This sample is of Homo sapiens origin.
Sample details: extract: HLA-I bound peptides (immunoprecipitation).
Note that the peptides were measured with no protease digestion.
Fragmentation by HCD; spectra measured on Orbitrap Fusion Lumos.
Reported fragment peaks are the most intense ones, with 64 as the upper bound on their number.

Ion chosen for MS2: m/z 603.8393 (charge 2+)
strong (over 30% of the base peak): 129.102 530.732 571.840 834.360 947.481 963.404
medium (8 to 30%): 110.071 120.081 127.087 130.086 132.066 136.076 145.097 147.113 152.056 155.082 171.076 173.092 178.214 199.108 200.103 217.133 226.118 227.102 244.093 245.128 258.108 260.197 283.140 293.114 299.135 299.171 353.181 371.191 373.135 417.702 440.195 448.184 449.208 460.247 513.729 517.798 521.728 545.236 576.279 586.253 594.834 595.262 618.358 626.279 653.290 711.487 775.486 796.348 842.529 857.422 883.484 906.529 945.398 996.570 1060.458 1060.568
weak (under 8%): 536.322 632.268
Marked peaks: y1 +K (147.113); y2 +L (260.197); y6 (775.486); y7 +M (906.529); y8²⁺ +Q (517.798); b2 +AT (173.092); b7²⁺ (417.702); b8 +I (947.481); b9 +L (1060.568); y1-H2O (129.102); y1-NH3 (130.086); y6-CH4SO (711.487); y7-CH4SO (842.529); b2-H2O (155.082); b3-H2O (283.140); b8-CH4SO (883.484); b9-CH4SO (996.570); a2 (145.097); parent-CH4SO²⁺ (571.840); parent-H2O²⁺ (594.834)
Likeliest peptide: ATQMVRM[+15.9949]ILK
Estimated confidence: 0.75
Alternatives: ATQM[+15.9949]VRMILK - 0.20
The peaks do not settle the modification site.
Source protein: T-complex protein 1 subunit epsilon (CCT5, P48643)